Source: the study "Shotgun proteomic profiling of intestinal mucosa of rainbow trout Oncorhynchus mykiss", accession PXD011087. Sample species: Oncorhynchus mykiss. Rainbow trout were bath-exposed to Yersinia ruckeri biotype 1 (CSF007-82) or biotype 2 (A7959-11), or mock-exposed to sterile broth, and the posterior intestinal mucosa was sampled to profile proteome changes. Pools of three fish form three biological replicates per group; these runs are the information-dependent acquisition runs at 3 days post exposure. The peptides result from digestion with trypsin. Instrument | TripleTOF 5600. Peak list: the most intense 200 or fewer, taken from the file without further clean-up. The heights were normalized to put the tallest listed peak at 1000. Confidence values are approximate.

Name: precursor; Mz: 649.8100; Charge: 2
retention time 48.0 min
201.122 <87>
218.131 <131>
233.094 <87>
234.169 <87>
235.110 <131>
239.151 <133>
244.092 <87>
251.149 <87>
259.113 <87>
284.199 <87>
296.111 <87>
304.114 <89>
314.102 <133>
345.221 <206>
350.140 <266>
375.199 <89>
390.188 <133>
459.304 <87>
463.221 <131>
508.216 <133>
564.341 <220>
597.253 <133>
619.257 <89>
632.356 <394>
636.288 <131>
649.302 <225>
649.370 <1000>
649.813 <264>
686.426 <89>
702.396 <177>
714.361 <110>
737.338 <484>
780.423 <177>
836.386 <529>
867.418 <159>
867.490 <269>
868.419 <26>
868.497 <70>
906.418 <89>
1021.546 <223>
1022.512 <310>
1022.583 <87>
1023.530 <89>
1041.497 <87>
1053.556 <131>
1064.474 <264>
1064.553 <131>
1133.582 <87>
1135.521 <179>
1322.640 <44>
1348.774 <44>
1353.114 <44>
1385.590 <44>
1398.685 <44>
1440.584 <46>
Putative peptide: YADLVTQMSDR, 0.99
Mods: none
Molecular formula: C54H87N15O20S
Monoisotopic mass: 1297.5973 Da
Precursor mass error: +6.3 ppm
Explained intensity: 26%
From protein: Desmoplakin a (LOC110530427, A0A8C7LUI2)
Position in protein: 788-798
Taxon: Oncorhynchus mykiss
Measured neutral mass: 1297.605 Da
Order not fixed by the main ion series: M8-R11
Assignments:
235.110  b2
350.140  b3
463.221  b4
508.216  y4
619.257  y5-NH3
636.288  y5
649.813  parent++
737.338  y6
836.386  y7
1135.521  y10